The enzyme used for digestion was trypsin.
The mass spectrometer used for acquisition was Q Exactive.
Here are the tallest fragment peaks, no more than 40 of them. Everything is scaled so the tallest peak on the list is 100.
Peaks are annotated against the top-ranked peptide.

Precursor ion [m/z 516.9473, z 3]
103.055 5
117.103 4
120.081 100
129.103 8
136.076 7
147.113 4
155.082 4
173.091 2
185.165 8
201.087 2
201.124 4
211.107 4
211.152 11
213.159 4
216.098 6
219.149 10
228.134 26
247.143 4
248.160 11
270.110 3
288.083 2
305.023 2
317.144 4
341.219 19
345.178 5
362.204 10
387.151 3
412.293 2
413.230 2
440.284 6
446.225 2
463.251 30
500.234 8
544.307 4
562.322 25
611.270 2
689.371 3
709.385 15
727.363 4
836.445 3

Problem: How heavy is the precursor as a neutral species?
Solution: Subtract 1.00728 from the m/z and multiply the result by 3: 1547.820 Da.

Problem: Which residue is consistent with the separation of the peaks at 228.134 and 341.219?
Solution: Difference 113.085, in line with leucine or isoleucine (L/I) (residue mass 113.084).

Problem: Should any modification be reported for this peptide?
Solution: No, none to report.

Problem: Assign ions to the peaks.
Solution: 147.113 [y1 +K], 248.160 [y2 +T], 362.204 [y3 +N], 463.251 [y4 +T], 562.322 [y5 +V], 709.385 [y6 +F], 228.134 [b2 +VQ], 341.219 [b3 +L], 440.284 [b4 +V], 727.363 [b7 +GDD], 129.103 [y1-18], 345.178 [y3-17], 173.091 [y3-17^2], 446.225 [y4-17], 544.307 [y5-18], 211.107 [b2-17], 412.293 [a4], 185.165 [internal LV-28], 201.124 [internal VT], 213.159 [internal LV], 216.098 [internal TN], 219.149 [internal FV-28], 247.143 [internal FV], 288.083 [internal GDD], 317.144 [internal TNT], 387.151 [internal VGDD], 120.081 [Imm-F]

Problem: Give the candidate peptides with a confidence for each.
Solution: VQLVGDDLFVTNTK
ID confidence: 0.99

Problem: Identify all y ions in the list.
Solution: y1, y2, y3, y4, y5 and y6.

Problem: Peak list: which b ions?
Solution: b2, b3, b4 and b7.

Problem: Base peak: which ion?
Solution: The peak at m/z 120.081 is Imm-F: the immonium ion of phenylalanine.

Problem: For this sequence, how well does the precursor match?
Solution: The m/z calculates to 516.9471, so the error is +0.4 ppm.